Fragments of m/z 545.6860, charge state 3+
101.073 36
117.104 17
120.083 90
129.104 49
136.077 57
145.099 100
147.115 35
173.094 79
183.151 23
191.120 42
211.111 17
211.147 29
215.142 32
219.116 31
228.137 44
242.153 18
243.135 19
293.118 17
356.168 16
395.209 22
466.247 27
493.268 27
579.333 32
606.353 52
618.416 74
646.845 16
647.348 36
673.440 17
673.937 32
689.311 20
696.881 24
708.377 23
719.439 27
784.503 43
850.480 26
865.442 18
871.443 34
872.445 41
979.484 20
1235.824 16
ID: TAVQPIIKPTQVLVK (0.90)
Mods: none; Elemental formula: C76H135N19O20; Calculated monoisotopic mass: 1634.0131 Da; Precursor error: +14.1 ppm; Order not fixed by the main ion series: T1-A2, V3-Q4, P5-K8, P9-V14
Fragment ions: 101.07 is imm Q, 129.10 is y1-H2O, 145.10 is a2, 147.12 is y1, 173.09 is b2, 618.42 is y11 2+, 673.44 is y12-H2O 2+, 673.94 is y12-NH3 2+, 784.50 is y7, 1235.82 is y11
Apparently also in the isolation window: FAYEIAGYR (2+, m/z 545.28): 219.12 is b2, 395.21 is y3, 466.25 is y4, 579.33 is y5, 708.38 is y6, 871.44 is y7

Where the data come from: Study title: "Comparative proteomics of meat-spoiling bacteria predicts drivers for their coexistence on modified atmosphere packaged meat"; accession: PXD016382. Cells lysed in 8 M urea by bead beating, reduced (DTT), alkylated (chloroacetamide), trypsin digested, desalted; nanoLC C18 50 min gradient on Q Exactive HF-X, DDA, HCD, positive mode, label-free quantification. The sample: material: bacterial cells; medium: meat simulation medium; time: exponential growth phase. Protein digestion was performed with trypsin. Which instrument and fragmentation? Q Exactive HF-X and HCD.